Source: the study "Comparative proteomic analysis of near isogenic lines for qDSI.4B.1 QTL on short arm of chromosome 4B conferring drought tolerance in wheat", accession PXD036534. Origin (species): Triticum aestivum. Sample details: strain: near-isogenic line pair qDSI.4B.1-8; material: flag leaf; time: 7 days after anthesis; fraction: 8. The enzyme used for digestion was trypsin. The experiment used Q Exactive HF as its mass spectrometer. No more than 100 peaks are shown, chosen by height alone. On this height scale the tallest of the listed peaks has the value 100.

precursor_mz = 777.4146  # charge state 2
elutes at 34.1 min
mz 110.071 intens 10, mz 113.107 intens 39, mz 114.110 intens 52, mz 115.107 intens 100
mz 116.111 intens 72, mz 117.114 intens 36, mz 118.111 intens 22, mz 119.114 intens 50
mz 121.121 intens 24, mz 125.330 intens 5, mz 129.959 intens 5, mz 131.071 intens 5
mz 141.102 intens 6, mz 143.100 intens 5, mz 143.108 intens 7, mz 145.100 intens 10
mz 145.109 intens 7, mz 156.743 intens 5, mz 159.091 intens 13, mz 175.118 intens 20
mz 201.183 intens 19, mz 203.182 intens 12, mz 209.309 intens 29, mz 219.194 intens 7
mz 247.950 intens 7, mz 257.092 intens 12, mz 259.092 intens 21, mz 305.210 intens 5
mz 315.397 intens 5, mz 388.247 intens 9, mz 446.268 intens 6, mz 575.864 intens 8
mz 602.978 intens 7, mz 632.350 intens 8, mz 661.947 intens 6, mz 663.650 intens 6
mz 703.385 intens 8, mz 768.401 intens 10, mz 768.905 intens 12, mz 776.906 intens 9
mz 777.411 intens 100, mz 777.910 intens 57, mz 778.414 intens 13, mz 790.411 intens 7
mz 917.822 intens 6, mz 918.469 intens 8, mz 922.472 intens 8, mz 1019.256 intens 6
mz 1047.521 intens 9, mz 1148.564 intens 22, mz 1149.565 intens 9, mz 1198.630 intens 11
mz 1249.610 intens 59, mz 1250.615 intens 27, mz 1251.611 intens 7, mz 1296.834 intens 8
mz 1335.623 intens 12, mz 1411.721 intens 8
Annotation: y(1) 175.118, y(4) 446.268, y(5) 632.350, y(6) 703.385, y(7) 790.411, y(8) 918.469, y(9) 1047.521, y(10) 1148.564, b(6) 922.472, parent-H2O++ 768.401, parent-NH3++ 768.905, parent++ 777.411, imm W 159.091, cleaved tag 305.210, reporter ion 113.107, reporter ion 114.110, reporter ion 115.107, reporter ion 116.111, reporter ion 117.114, reporter ion 118.111, reporter ion 119.114, reporter ion 121.121, parent++ isotope 777.910, parent++ 2nd isotope 778.414, y(10) isotope 1149.565
Peptide call: (+304.21)-TTEQSAWALSR
ID confidence: high, 99%
Modifications: an iTRAQ 8-plex tag on the N-terminus; Calculated monoisotopic mass: 1552.8152 Da; Share of listed intensity explained: 66%; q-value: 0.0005; Order taken from the database: A8-S10